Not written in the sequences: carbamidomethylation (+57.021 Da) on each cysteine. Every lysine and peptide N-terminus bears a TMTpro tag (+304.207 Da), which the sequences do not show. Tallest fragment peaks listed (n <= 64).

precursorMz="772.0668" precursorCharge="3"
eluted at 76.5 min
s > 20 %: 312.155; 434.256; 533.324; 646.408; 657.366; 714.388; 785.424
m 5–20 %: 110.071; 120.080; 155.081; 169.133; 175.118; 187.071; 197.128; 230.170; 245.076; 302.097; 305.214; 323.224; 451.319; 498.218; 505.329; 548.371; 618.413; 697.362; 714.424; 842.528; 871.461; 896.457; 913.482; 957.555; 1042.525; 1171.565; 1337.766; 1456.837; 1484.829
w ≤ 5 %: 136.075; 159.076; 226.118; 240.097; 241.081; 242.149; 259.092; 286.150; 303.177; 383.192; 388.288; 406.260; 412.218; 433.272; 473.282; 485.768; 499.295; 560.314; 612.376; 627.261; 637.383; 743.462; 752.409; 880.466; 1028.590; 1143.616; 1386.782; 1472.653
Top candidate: EVLPVDADEEQAGPSGLQR
Confidence in the match: firm, 99%
Mods: only the fixed ones; Molecular formula: C92[13C]7H161N25[15N]2O36; Error: +0.5 ppm; Cleavages seen: 17 of 18; Protein: F-box only protein 38 (Fbxo38, Q8BMI0); Neutral mass: 2313.179 Da; Residues the ladder does not order: G16-L17
Fragment assignments: 155.081 -> int(GP), 159.076 -> int(DA-CO), 169.133 -> int(PV-CO), 175.118 -> y1, 187.071 -> int(DA), 197.128 -> int(PV), 226.118 -> int(AGP), 241.081 -> int(EE-H2O), 242.149 -> int(LQ), 245.076 -> int(DE), 259.092 -> int(EE), 286.150 -> y2-NH3, 302.097 -> int(DAD), 303.177 -> y2, 305.214 -> whole tag, 312.155 -> int(PVD), 383.192 -> int(PVDA), 406.260 -> a1, 434.256 -> b1, 473.282 -> y4, 498.218 -> int(PVDAD), 505.329 -> a2, 533.324 -> b2, 560.314 -> y5, 618.413 -> a3, 627.261 -> int(PVDADE), 646.408 -> b3, 657.366 -> y6, 697.362 -> y7-NH3, 714.388 -> y7, 743.462 -> b4, 785.424 -> y8, 842.528 -> b5, 896.457 -> y9-NH3, 913.482 -> y9, 957.555 -> b6, 1028.590 -> b7, 1042.525 -> y10, 1143.616 -> b8, 1171.565 -> y11, 1472.653 -> y14

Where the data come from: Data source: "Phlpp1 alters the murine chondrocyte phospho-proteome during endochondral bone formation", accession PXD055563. The sample was sourced from Mus musculus. The enzyme used for digestion was trypsin. The instrument in this experiment was Orbitrap Fusion Lumos.